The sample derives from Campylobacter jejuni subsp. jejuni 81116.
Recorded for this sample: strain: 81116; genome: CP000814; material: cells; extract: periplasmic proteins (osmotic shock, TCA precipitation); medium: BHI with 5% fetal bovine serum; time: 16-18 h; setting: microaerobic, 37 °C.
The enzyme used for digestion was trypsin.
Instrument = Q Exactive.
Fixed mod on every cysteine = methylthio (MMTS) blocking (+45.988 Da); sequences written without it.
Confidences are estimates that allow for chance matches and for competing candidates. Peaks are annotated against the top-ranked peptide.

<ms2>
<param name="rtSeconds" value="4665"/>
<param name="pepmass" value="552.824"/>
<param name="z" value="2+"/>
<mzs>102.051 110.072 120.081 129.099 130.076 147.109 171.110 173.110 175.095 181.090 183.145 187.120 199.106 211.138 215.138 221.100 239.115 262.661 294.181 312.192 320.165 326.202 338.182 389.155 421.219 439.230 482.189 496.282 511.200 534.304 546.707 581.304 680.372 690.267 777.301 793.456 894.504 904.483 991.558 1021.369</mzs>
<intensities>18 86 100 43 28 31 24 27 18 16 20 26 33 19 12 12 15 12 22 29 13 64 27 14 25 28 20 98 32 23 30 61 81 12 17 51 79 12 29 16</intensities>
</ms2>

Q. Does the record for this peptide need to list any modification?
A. Nope.

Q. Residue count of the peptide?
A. It contains 10 residues.

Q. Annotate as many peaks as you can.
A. 338.182 is y2 +YR, 581.304 is y5 +ATA, 680.372 is y6 +V, 793.456 is y7 +I, 894.504 is y8 +T, 991.558 is y9 +P, 496.282 is y9^2, 312.192 is b3 +IPT, 294.181 is b3-H2O

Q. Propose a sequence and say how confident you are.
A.
1. IPTIVATAYR (confidence 0.99)

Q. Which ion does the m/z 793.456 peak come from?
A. The ion y7 gives the peak at m/z 793.456; it corresponds to the last 7 residues (IVATAYR), charge 1+.

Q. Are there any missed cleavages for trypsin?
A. Zero missed sites.